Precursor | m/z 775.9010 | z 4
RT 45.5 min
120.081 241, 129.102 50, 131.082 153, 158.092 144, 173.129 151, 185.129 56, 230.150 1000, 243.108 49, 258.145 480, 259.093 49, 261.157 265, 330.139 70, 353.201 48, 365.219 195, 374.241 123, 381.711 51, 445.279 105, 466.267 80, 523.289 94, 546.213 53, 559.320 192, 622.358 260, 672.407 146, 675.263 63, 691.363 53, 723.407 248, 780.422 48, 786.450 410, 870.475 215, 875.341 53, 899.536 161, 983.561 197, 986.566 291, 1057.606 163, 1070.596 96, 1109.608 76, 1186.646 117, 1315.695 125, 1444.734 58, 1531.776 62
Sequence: [Carbamidomethyl]-TVPPAVTGVTFLSGGQSEEEASINLNAINK
Confidence: more likely than not, 70%
Also possible: something unlisted, less likely, 30%
Observed mass: 3099.575 Da
Interpreted peaks: a2 230.15; b2 258.15; y7 786.45; y9 986.57; y2 261.16; b6 622.36; b7 723.41; imm. F 120.08; internal VPPA 365.22; y5 559.32; y10 1057.61; y8 899.54; y2^2 131.08; y6 672.41; y12 1315.70; y3 374.24; y11 1186.65; y4 445.28; b5 523.29; internal PPAVT 466.27; b11-18 1109.61; y14 1531.78; y13 1444.73; internal AI 185.13; y1-18 129.10; internal EE 259.09; internal GGQ 243.11; b8 780.42

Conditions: Conditions of this sample: material: aldolase protein. Proteolysis: trypsin. Fragmented by HCD.